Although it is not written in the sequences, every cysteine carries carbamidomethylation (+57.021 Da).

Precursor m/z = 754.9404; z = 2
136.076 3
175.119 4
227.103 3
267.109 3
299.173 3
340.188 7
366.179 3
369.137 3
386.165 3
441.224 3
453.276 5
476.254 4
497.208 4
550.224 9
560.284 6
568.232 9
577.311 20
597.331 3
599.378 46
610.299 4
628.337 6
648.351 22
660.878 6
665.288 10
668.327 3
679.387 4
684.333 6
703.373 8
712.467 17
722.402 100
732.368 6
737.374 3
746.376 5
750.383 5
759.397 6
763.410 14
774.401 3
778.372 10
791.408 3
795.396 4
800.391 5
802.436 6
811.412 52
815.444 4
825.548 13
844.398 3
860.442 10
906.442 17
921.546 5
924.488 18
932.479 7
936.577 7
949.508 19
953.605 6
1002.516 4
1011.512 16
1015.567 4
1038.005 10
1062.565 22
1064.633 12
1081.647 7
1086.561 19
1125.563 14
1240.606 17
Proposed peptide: AVQEQQILPELLK 99%
Monoisotopic mass: 1507.8610 Da
Explained intensity: 17%
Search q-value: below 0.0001
Protein: SCY kinase (Incomplete catalytic triad) (BN1205_011100, V5B1L0)
Measured neutral mass: 1507.866 Da
Stretches of unproven order: A1-Q3, E4-Q5, P9-K13
Marked peaks: y5 599.38; y6 712.47; y7 825.55; y8 953.61; b3 299.17; b6 684.33; y8-NH3 936.58; y9-NH3 1064.63; y11-H2O 2+ 660.88

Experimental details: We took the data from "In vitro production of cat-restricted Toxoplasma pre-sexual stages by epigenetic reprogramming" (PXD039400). Species in the dataset: Homo sapiens and Toxoplasma gondii RH. Sample conditions: strain: RH AP2XII-1 mAID / AP2XI-2 mAID; material: infected human foreskin fibroblast cells; genotype: AP2XII-1 and AP2XI-2 conditional double knockdown (auxin-inducible degron); treatment: indole-3-acetic acid (AP2 depletion); time: 48 h; medium: DMEM with 10% fetal bovine serum. Enzyme used for proteolysis: trypsin. Spectra from Q Exactive HF.